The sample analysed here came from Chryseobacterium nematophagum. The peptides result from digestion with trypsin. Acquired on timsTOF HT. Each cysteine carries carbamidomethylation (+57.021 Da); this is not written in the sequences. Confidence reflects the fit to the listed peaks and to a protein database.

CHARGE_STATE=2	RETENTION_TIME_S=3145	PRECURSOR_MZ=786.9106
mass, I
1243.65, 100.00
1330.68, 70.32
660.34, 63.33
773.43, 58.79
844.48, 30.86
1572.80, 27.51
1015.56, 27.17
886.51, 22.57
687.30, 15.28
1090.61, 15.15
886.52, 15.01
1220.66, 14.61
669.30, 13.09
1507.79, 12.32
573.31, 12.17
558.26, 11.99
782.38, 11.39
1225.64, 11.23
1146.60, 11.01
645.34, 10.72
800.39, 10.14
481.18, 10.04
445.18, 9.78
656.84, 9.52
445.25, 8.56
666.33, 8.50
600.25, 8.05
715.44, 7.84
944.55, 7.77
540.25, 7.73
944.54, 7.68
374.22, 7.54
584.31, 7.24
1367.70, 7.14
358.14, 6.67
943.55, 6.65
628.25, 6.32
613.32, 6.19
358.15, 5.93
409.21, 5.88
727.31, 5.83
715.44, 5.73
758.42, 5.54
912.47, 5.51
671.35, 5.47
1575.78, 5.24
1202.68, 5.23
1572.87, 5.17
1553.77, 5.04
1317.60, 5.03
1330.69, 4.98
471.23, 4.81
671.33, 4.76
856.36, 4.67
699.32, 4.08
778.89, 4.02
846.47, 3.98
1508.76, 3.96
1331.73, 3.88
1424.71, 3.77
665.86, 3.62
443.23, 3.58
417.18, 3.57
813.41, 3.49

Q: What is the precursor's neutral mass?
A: Evaluating 2 × (m/z − 1.00728) gives 1571.807 Da.

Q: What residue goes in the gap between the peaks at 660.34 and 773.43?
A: The gap comes to 113.09. The residue that fits is leucine or isoleucine (L/I), residue mass 113.08.

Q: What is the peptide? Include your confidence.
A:
* EISPMEIISQAAQR | 99%

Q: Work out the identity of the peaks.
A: y11 at 1243.65, y12 at 1330.68, y6 at 660.34, y7 at 773.43, p at 1572.80, y9 at 1015.56, y8 at 886.51, b6 at 687.30, b6-H2O at 669.30, y5 at 573.31, b5 at 558.26, b7-H2O at 782.38, y11-H2O at 1225.64, y10 at 1146.60, b7 at 800.39, internal SPME at 445.18, y12-H2O++ at 656.84, y4 at 445.25, b5-H2O at 540.25, y3 at 374.22, internal PMEII at 584.31, y11-H2O++ at 613.32, internal PME at 358.15, b4-H2O at 409.21, internal PMEIIS at 671.35, internal PMEI at 471.23
Likely also present: FGM(+15.99)EFVELNELVK, charge 2, m/z 785.89; its peaks: b4 at 481.18, b5 at 628.25, y6 at 715.44, b6 at 727.31, y7 at 844.48, b7 at 856.36, y8 at 943.55, y9 at 1090.61